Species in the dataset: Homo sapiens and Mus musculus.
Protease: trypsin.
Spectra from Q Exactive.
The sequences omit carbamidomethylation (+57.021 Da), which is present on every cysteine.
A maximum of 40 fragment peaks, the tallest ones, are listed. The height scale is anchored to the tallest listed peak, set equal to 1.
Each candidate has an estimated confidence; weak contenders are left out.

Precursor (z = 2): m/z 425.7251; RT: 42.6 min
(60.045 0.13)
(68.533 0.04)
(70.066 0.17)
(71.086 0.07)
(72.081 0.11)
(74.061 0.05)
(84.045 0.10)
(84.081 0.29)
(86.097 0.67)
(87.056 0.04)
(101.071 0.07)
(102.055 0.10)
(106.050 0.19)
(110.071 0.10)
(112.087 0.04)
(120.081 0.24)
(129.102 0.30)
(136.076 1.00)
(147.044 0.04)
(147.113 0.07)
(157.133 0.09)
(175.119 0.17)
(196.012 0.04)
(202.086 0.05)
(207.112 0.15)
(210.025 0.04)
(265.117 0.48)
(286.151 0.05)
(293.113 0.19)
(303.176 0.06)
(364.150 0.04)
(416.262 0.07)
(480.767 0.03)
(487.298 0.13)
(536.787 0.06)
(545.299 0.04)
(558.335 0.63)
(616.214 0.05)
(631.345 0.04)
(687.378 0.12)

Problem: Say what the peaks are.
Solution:
y(1) +R: 175.119
y(2) +Q: 303.176
y(3) +I: 416.262
y(4) +A: 487.298
y(5) +A: 558.335
y(6) +E: 687.378
b(2) +YE: 293.113
b(3) +A: 364.150
y(2)-NH3: 286.151
a(2): 265.117
imm(E-H2O): 84.045
imm(L/I): 86.097
imm(Q): 101.071
imm(E): 102.055
imm(R-NH3): 112.087
imm(Y): 136.076

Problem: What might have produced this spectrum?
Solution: {"YEAAIQR": 0.99}

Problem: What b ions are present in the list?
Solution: b2 and b3.

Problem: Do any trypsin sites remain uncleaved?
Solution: No site was missed.

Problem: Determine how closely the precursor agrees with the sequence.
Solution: With a calculated m/z of 425.7245, the error comes to +1.4 ppm.

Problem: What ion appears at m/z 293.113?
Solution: The signal at m/z 293.113 corresponds to b(2), namely the first 2 residues (YE), charge 1+.